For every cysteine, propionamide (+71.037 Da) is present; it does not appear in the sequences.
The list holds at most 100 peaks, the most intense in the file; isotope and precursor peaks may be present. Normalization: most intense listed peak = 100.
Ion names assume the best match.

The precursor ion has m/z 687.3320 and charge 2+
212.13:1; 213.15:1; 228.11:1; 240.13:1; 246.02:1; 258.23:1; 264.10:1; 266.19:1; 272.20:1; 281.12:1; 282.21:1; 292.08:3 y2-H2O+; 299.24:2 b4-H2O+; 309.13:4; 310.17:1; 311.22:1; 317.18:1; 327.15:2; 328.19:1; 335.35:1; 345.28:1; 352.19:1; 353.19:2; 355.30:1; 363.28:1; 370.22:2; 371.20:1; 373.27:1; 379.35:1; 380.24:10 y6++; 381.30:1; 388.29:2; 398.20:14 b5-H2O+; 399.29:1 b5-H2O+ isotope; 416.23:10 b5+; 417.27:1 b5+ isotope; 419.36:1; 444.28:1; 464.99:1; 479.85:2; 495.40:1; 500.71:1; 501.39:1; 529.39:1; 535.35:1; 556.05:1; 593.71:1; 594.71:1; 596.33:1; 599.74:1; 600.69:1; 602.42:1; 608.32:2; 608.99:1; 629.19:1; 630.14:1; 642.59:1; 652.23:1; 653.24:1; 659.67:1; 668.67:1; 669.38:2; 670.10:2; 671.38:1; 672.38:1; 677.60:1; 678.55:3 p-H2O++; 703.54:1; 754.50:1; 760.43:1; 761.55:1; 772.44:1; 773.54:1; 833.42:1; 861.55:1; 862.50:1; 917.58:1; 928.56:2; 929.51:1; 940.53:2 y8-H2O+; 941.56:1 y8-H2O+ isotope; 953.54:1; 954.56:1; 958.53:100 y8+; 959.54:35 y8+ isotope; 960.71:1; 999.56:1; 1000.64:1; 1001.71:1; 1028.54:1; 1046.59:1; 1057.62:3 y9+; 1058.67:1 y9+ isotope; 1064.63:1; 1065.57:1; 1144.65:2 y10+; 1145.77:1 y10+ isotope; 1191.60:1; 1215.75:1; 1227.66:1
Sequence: ASASVPTGTYEYK
Probability: 99%
Elemental formula: C61H92N14O22
Monoisotopic mass: 1372.6511 Da
Precursor mass error: -1.2 ppm
Matched intensity: 75%
Bonds covered: 4 of 12
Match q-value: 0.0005
Residues the ladder does not order: A1-A3, P6-T7, G8-K13

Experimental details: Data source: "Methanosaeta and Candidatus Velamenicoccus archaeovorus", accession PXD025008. Sample details: run type: fraction series; organism: Methanosaeta and Candidatus Velamenicoccus archaeovorus (enrichment culture); material: cells; medium: methanogenic medium with limonene as carbon source; extract: 10 000 S pellet (10kS cells); fraction: gel slice 10. Digestion was done with trypsin. Recorded with CID fragmentation (instrument: LTQ Orbitrap Velos). Expect fragment mass errors of up to 0.5 m/z.